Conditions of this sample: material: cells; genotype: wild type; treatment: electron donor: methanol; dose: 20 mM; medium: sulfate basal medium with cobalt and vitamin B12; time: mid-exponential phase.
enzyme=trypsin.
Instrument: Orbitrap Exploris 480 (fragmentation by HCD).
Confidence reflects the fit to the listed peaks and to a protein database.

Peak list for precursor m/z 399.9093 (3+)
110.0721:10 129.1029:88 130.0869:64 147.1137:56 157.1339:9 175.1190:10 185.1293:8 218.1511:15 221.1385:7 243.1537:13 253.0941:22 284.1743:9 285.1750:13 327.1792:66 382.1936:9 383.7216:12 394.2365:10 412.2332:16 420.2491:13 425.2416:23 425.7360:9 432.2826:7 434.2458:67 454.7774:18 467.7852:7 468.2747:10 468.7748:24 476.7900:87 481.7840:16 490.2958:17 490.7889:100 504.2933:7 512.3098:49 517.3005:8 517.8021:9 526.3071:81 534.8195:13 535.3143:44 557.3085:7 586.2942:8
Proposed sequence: QRRPDITLAK
Match probability: 99%
Alternatives: none close
Molecular formula: C51H92N18O15
Calculated monoisotopic mass: 1196.6990 Da
Mass error: +5.9 ppm
Bond coverage: 6 of 9
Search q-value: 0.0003
Neutral mass: 1196.706 Da
Stretches of unproven order: Q1-R3, P4-D5
Fragment assignments:
110.0721 10 ?
129.1029 88 y1-H2O
130.0869 64 y1-NH3
147.1137 56 y1
157.1339 9 internal-LA-CO
175.1190 10 ?
185.1293 8 internal-LA
218.1511 15 y2
221.1385 7 b3++
243.1537 13 ?
253.0941 22 ?
284.1743 9 ?
285.1750 13 ?
327.1792 66 b5++
382.1936 9 ?
383.7216 12 b6++
394.2365 10 precursor-NH3+++
412.2332 16 ?
420.2491 13 ?
425.2416 23 b7-H2O++
425.7360 9 b7-NH3++
432.2826 7 y4
434.2458 67 b7++
454.7774 18 ?
467.7852 7 ?
468.2747 10 ?
468.7748 24 ?
476.7900 87 ?
481.7840 16 b8-H2O++
490.2958 17 ?
490.7889 100 b8++
504.2933 7 ?
512.3098 49 ?
517.3005 8 b9-H2O++
517.8021 9 b9-H2O++ isotope
526.3071 81 b9++
534.8195 13 ?
535.3143 44 ?
557.3085 7 ?
586.2942 8 ?